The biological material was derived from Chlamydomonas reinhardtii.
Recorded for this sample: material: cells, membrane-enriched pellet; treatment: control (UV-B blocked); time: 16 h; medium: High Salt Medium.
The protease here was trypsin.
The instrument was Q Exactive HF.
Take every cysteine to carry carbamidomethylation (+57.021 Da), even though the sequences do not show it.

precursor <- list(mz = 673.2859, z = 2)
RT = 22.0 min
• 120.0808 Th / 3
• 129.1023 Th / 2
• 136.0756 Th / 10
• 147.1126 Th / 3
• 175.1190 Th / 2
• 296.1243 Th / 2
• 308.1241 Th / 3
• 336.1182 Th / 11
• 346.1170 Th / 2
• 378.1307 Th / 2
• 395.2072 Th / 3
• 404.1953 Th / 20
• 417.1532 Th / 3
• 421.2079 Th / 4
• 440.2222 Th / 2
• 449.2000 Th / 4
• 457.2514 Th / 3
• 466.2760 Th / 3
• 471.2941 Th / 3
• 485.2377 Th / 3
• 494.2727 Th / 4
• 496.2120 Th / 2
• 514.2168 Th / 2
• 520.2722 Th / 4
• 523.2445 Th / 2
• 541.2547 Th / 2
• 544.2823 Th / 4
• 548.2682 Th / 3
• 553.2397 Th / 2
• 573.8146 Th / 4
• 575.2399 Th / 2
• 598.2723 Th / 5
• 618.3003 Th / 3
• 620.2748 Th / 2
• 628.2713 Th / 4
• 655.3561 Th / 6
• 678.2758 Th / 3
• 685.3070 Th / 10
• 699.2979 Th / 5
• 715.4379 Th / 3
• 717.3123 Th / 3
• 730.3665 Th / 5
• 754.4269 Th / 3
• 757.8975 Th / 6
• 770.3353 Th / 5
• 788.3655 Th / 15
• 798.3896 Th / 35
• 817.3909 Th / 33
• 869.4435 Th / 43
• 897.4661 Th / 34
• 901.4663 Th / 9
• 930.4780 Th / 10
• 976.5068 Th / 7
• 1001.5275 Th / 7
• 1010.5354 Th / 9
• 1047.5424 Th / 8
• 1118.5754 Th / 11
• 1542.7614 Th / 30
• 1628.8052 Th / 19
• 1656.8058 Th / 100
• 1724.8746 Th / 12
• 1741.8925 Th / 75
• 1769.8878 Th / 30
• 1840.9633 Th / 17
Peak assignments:
| m/z | ion |
|---|---|
| 120.0808 | imm(F) |
| 136.0756 | imm(Y) |
| 296.1243 | y2 |
| 514.2168 | b7-H2O |
| 628.2713 | b9-H2O |
| 699.2979 | b10-H2O |
| 717.3123 | b10 |
| 770.3353 | b11-H2O |
| 788.3655 | b11 |
Possible peptides:
- AAGGSSTGGAAFDNY: 60%
- something else: 40%
Neutral mass: 1344.557 Da
Another precursor seems to contribute: ACNAISWSPQGR/2 at m/z 673.82, with y1 175.1190, b3 346.1170, b4 417.1532, y4 457.2514, y5 544.2823, y6 730.3665, y7 817.3909, y8 930.4780